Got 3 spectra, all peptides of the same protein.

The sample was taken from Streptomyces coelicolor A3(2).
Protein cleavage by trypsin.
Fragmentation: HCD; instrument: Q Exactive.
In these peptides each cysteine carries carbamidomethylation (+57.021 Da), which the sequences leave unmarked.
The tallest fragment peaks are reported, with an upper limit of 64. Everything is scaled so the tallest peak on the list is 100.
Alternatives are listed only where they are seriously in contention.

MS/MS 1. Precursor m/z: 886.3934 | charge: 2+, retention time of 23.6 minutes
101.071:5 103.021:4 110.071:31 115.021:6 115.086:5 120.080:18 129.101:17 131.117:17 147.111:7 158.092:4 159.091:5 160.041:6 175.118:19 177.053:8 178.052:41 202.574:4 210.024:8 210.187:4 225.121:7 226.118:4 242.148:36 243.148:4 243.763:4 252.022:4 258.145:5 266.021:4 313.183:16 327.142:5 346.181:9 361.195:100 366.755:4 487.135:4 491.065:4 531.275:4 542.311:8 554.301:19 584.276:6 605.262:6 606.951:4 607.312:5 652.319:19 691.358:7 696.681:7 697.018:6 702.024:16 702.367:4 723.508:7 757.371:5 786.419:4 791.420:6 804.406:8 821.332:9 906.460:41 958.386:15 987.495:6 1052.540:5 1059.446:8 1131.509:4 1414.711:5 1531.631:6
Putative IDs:
  LQAAEEATHTDEDWR (0.99)
Annotation:
* 175.118 = y1+
* 361.195 = y2+
* 605.262 = y4+
* 821.332 = y6+
* 958.386 = y7+
* 1059.446 = y8+
* 242.148 = b2+
* 313.183 = b3+
* 158.092 = y1-NH3+
* 225.121 = b2-NH3+
* 101.071 = immonium Q
* 110.071 = immonium H
* 159.091 = immonium W

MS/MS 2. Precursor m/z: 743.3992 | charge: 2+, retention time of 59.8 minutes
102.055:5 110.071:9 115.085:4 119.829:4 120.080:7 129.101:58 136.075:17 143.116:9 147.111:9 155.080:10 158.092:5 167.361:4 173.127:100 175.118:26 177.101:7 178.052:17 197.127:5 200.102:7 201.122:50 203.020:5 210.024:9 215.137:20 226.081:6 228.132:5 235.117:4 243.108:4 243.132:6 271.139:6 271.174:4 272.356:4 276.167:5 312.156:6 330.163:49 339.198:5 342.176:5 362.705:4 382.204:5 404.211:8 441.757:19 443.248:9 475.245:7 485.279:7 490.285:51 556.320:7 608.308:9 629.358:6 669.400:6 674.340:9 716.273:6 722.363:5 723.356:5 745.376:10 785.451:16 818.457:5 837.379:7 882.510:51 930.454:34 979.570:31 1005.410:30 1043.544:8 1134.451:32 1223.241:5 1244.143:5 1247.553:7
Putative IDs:
  SIELINAAAQAAADK (0.90)
Annotation:
* 147.111 = y1+
* 404.211 = y4+
* 475.245 = y5+
* 674.340 = y7+
* 745.376 = y8+
* 930.454 = y10+
* 1043.544 = y11+
* 201.122 = b2+
* 330.163 = b3+
* 443.248 = b4+
* 129.101 = y1-H2O+
* 312.156 = b3-H2O+
* 173.127 = a2+
* 271.139 = internal-AAQ
* 342.176 = internal-AAAQ
* 102.055 = immonium E

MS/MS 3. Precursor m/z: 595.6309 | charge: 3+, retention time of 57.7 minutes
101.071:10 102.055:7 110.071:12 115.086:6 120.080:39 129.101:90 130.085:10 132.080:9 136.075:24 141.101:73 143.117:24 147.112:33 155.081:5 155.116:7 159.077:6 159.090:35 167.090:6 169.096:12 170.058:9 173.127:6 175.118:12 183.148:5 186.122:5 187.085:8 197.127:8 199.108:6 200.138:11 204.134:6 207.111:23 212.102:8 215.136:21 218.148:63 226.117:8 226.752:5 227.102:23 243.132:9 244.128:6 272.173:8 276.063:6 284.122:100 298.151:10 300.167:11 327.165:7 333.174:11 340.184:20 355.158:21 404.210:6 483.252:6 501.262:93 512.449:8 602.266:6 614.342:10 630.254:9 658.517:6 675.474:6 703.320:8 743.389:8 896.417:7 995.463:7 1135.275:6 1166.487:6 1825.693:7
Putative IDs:
  LWKDCPELELPADAK (0.98)
Annotation:
* 147.112 = y1+
* 218.148 = y2+
* 333.174 = y3+
* 167.090 = y3++
* 404.210 = y4+
* 501.262 = y5+
* 614.342 = y6+
* 743.389 = y7+
* 300.167 = b2+
* 703.320 = b5+
* 129.101 = y1-H2O+
* 130.085 = y1-NH3+
* 200.138 = y2-H2O+
* 483.252 = y5-H2O+
* 272.173 = a2+
* 284.122 = internal-PAD
* 340.184 = internal-PEL
* 355.158 = internal-PADA
* 102.055 = immonium E
* 159.090 = immonium W

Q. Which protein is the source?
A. Ribosomal silencing factor RsfS (rsfS, Q9RDK9).

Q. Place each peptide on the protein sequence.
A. SIELINAAAQAAADK (7-21), LWKDCPELELPADAK (108-122), LQAAEEATHTDEDWR (134-148).

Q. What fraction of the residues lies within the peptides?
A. The peptides include 45 of the 148 residues of the protein (30%).